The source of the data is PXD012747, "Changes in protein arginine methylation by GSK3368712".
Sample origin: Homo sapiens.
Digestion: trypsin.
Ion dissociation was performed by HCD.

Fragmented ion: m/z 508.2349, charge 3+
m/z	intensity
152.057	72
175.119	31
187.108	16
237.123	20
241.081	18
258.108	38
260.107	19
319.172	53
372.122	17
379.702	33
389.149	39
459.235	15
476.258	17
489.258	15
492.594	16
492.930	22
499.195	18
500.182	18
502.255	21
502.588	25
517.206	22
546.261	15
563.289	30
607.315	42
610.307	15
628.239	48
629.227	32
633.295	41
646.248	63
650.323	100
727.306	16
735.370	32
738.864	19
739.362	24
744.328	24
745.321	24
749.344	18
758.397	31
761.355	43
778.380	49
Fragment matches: {"y1": 175.119, "b2-NH3": 241.081, "b2": 258.108, "internal MQ": 260.107, "y3": 319.172, "b3-NH3": 372.122, "b3": 389.149, "y4-NH3": 459.235, "y4": 476.258, "b4-H2O": 499.195, "b4-NH3": 500.182, "b4": 517.206, "y5-NH3": 546.261, "y5": 563.289, "b5-H2O": 628.239, "b5-NH3": 629.227, "y11^2": 633.295, "b5": 646.248, "y6": 650.323, "b6-H2O": 727.306, "b6": 745.321, "y7-NH3": 761.355, "y7": 778.380}
Peptide: QEMQEVQSSR(+0.98)SGR (90%)
Modifications: citrullination on R10
Formula: C58H99N21O25S
Backbone bonds with an ion: 10 of 12
Residues whose order the peaks leave open: Q1-E2, S11-G12